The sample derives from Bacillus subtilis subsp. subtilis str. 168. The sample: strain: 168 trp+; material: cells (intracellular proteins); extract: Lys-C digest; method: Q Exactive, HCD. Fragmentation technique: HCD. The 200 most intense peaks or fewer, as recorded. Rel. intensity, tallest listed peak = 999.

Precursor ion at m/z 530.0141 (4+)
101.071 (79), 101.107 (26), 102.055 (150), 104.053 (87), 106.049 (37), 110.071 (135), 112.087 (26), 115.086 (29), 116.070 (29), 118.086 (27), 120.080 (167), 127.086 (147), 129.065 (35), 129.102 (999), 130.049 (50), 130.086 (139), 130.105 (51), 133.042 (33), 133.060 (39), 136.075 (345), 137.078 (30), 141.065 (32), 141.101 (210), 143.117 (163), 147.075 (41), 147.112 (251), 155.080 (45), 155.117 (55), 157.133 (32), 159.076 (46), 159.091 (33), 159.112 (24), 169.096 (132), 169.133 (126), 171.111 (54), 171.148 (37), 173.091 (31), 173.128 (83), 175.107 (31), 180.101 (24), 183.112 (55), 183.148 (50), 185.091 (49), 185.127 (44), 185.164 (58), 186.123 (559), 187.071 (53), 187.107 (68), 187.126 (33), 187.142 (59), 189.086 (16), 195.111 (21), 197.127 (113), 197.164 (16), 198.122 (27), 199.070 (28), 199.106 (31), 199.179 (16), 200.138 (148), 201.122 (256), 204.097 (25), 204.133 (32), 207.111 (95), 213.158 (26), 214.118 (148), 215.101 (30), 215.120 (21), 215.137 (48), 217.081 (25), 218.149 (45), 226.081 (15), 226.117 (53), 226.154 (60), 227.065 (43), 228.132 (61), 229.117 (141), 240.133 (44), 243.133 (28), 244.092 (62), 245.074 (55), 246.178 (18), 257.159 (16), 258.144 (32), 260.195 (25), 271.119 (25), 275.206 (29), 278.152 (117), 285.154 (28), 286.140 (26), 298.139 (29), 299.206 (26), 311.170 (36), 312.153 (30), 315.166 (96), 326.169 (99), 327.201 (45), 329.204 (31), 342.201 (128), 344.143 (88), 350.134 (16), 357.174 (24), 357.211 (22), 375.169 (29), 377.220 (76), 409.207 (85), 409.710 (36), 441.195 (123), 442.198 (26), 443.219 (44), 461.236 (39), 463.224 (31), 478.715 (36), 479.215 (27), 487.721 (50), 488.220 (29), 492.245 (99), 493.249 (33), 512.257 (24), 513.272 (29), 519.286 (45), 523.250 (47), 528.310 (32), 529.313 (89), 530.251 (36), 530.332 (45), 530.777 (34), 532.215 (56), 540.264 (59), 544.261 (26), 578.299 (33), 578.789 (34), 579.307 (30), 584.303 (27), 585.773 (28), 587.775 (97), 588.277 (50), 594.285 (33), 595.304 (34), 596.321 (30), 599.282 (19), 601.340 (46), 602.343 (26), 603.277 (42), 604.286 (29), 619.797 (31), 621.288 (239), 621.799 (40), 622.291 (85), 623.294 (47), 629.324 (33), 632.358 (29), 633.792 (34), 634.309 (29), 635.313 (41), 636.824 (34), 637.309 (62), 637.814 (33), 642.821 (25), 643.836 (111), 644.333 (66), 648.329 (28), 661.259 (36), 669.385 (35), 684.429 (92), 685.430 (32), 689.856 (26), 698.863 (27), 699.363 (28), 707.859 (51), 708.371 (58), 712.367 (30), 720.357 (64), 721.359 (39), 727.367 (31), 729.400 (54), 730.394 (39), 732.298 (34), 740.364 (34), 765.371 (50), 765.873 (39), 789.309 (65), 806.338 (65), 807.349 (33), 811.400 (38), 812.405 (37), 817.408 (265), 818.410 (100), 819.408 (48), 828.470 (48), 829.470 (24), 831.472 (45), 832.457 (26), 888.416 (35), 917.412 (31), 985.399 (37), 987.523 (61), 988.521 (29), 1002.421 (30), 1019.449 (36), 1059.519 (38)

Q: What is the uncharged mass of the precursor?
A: M = (m/z − 1.00728) × 4 = 2116.027 Da.

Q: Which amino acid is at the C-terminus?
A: The residue is lysine (K).

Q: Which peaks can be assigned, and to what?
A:
147.112 y_1 +K
278.152 y_2 +M
377.220 y_3 +V
492.245 y_4 +D
621.288 y_5 +E
720.357 y_6 +V
817.408 y_7 +P
409.207 y_7^2
635.313 y_17^3
214.118 b_2 +NV
1002.421 b_9
129.102 y_1-H2O
130.086 y_1-NH3
603.277 y_5-H2O
578.299 y_11-NH3^2
985.399 b_9-NH3
740.364 b_14-NH3^2
186.123 a_2
257.159 int(AGK)
299.206 int(KGL)
326.169 int(PVE)
344.143 int(VED)
441.195 int(PVED)
532.215 int(MRED)
540.264 int(PVEDV)
101.107 K immonium
102.055 E immonium
104.053 M immonium
112.087 R-NH3 immonium
130.105 y_1-H2O isotope
187.126 a_2 isotope
215.120 b_2 isotope
409.710 y_7^2 isotope
442.198 int(PVED) isotope
493.249 y_4 isotope
622.291 y_5 isotope
623.294 y_5 2nd isotope
721.359 y_6 isotope
818.410 y_7 isotope
819.408 y_7 2nd isotope

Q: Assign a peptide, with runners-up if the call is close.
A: NVMREDEAGKGLPVEDVMK
Probability: 99%

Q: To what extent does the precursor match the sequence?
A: Compared with the calculated m/z (530.0146), the error amounts to -0.9 ppm.